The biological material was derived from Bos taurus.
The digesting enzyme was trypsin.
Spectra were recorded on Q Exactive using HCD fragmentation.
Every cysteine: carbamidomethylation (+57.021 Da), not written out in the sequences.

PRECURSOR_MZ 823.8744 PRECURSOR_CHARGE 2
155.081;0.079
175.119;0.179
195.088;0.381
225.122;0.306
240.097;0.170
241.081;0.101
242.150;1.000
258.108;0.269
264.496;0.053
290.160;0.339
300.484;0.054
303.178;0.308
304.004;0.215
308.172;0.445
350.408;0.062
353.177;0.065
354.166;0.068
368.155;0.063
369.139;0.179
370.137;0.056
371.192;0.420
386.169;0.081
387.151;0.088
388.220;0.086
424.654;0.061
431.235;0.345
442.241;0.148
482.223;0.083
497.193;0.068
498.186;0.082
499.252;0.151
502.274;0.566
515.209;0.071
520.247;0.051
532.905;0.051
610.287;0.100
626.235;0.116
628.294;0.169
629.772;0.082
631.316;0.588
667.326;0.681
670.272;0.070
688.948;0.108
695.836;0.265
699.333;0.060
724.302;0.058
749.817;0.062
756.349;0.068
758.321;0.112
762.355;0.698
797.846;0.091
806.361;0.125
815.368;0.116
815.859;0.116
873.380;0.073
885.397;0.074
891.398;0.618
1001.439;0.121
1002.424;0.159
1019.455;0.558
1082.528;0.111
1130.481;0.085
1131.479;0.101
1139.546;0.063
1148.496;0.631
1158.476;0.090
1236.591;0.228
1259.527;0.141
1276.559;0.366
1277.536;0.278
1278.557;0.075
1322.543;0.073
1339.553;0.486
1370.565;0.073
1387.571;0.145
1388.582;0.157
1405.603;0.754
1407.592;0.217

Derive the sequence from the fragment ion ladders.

Precursor: m/z 823.8744; charge: 2+; neutral mass: 1645.734 Da.

From the C-terminus, the y series, with water plus one proton (19.018) as its origin:
y1 175.119: +156.101 = R
y2 303.178: +128.059 = Q
y3 431.235: +128.057 = Q
y4 502.274: +71.039 = A
y5 631.316: +129.042 = E
y6 762.355: +131.039 = M
y7 891.398: +129.043 = E
y8 1019.455: +128.057 = Q
y9 1148.496: +129.041 = E
y10 1276.559: +128.063 = Q
y11 1405.603: +129.044 = E
Subtracting the last y ion from MH+: 241.14 = a gap consistent with L/I + Q

b series | from N-terminus | start H+ (1.007):
b2 242.150: +241.143 = a gap consistent with L/I + Q
b3 371.192: +129.042 = E
b4 499.252: +128.060 = Q
b5 628.294: +129.042 = E
b6 756.349: +128.055 = Q
b7 885.397: +129.048 = E

So far the sequence reads (241.143 Da)EQEQEMEAQQR, with masses in place of the unread parts.

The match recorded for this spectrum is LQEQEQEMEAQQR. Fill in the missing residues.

- LQ: calculated 241.143, observed 241.143
The whole peptide comes to 1645.737 Da, against 1645.734 measured.

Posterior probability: 0.99
Annotation: 175.119 [y1], 225.122 [b2-NH3], 240.097 [internal-QE-H2O], 242.150 [b2], 258.108 [internal-QE], 303.178 [y2], 353.177 [b3-H2O], 354.166 [b3-NH3], 368.155 [internal-QEQ-H2O], 369.139 [internal-EQE-H2O], 371.192 [b3], 386.169 [internal-QEQ], 387.151 [internal-EQE], 431.235 [y3], 482.223 [b4-NH3], 499.252 [b4], 502.274 [y4], 515.209 [internal-QEQE], 610.287 [b5-H2O], 628.294 [b5], 629.772 [y10-H2O++], 631.316 [y5], 756.349 [b6], 758.321 [y12-H2O++], 762.355 [y6], 815.368 [parent-NH3++], 873.380 [y7-H2O], 885.397 [b7], 891.398 [y7], 1001.439 [y8-H2O], 1002.424 [y8-NH3], 1019.455 [y8], 1130.481 [y9-H2O], 1131.479 [y9-NH3], 1148.496 [y9], 1259.527 [y10-NH3], 1276.559 [y10], 1388.582 [y11-NH3], 1405.603 [y11]